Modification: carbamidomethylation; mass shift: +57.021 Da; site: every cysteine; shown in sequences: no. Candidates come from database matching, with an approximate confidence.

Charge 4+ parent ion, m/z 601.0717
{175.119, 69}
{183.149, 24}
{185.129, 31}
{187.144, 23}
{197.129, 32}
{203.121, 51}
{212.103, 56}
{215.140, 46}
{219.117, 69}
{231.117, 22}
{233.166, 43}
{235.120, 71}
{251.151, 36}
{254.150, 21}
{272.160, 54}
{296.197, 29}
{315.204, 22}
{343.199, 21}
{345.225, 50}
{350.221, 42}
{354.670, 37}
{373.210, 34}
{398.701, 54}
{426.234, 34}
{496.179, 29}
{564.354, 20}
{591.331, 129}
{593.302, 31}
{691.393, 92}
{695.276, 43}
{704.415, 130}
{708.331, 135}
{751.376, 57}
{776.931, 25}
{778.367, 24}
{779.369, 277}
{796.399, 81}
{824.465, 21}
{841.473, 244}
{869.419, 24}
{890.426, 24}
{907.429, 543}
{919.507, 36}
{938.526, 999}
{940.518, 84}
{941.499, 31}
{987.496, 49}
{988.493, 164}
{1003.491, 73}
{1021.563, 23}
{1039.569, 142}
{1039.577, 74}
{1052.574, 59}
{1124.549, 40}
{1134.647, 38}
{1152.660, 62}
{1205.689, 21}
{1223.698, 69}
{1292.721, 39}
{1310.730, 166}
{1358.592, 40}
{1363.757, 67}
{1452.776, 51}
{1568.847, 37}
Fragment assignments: 175.119 -> y1, 591.331 -> y5, 704.415 -> y6, 841.473 -> y7, 938.526 -> y8, 1039.569 -> y9, 1152.660 -> y10, 1223.698 -> y11, 1310.730 -> y12, 691.393 -> y13(2+), 350.221 -> b3, 593.302 -> b5, 708.331 -> b6, 354.670 -> b6(2+), 779.369 -> b7, 907.429 -> b8, 1021.563 -> y9-H2O, 1134.647 -> y10-H2O, 1205.689 -> y11-H2O, 1292.721 -> y12-H2O, 1363.757 -> y13-H2O, 1003.491 -> b9-NH3, 751.376 -> a7, 185.129 -> internal-IA, 187.144 -> internal-LT-CO, 197.129 -> internal-LT-H2O, 215.140 -> internal-LT, 235.120 -> internal-PH, 251.151 -> internal-IH, 254.150 -> internal-IAS-H2O, 272.160 -> internal-IAS, 343.199 -> internal-IASA, 373.210 -> internal-SALT, 496.179 -> internal-HQDD
Best candidate: VIHQDDAQIASALTPHLTMLAR
Certainty: 99%
Chemical formula: C104H173N31O32S; Theoretical neutral mass: 2400.2584 Da; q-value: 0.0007; Source protein: N-acetylmuramic acid 6-phosphate etherase (HWQ14_13295, A0A7H8UGI7); Residues: 31-52; Measured neutral mass: 2400.258 Da; Order not fixed by the main ion series: V1-H3, Q4-D5, T18-A21

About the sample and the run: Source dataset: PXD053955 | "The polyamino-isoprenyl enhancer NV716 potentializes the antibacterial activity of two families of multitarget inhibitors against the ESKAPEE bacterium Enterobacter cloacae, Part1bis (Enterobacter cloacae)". The sample was sourced from Enterobacter cloacae. Conditions of this sample: strain: ATCC 23355; material: cell lysate; extract: streptavidin enrichment of click-labelled proteins. Enzymatic digestion was performed using trypsin. The instrument in this experiment was Q Exactive Plus. Where isotope peaks gave a fragment's charge, it was converted to its singly charged m/z.